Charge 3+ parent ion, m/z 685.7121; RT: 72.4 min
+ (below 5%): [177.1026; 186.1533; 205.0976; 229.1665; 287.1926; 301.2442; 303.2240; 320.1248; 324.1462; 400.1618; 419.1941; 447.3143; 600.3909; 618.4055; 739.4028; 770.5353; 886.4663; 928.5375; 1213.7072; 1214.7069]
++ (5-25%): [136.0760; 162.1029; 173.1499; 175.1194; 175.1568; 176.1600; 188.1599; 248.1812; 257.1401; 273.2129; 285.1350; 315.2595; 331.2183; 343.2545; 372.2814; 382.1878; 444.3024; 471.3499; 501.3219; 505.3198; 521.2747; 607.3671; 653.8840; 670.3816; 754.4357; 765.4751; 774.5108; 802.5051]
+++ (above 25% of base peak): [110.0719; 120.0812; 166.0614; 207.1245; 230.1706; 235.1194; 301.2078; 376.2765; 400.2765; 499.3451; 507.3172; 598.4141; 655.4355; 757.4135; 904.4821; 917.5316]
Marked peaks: y1 = 376.2765, y2 = 507.3172, y3 = 670.3816, y4 = 757.4135, y5 = 904.4821, y6++ = 521.2747, b1 = 301.2078, b2 = 400.2765, b3 = 499.3451, b4 = 598.4141, b5 = 655.4355, b6 = 802.5051, b7 = 917.5316, y4-H2O = 739.4028, y5-H2O = 886.4663, a1 = 273.2129, a2 = 372.2814, a3 = 471.3499, a6 = 774.5108, internal-GF-CO = 177.1026, internal-GF = 205.0976, internal-PH-CO = 207.1245, internal-PH = 235.1194, internal-HF-CO = 257.1401, internal-HF = 285.1350, internal-GFD = 320.1248, internal-PHF = 382.1878, internal-VGFD = 419.1941, imm. H = 110.0719, imm. F = 120.0812, imm. Y = 136.0760, whole tag = 230.1706
Peptide call: (+229.16)-AVVVGFDPHFSYMK(+229.16) - near certain
Modifications: a TMT 6/10/11-plex tag on the N-terminus and a TMT 6/10/11-plex tag on K14
Formula: C92[13C]8H149N19[15N]2O23S
Calculated mass: 2054.1065 Da
Precursor error: +3.9 ppm
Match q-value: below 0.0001
Taxon: Mus musculus
Measured neutral mass: 2054.114 Da
Order not fixed by the main ion series: none

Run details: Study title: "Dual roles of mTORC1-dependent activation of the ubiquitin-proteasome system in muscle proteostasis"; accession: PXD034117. The sample material stems from Mus musculus. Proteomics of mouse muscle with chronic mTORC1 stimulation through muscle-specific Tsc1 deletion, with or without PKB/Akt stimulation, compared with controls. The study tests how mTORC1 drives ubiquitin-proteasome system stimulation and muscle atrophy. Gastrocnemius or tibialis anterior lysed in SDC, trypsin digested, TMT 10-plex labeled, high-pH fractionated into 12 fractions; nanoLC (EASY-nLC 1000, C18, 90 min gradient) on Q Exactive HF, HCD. Recorded for this sample: material: skeletal muscle. The sample was digested using trypsin. Instrument of acquisition: Q Exactive HF.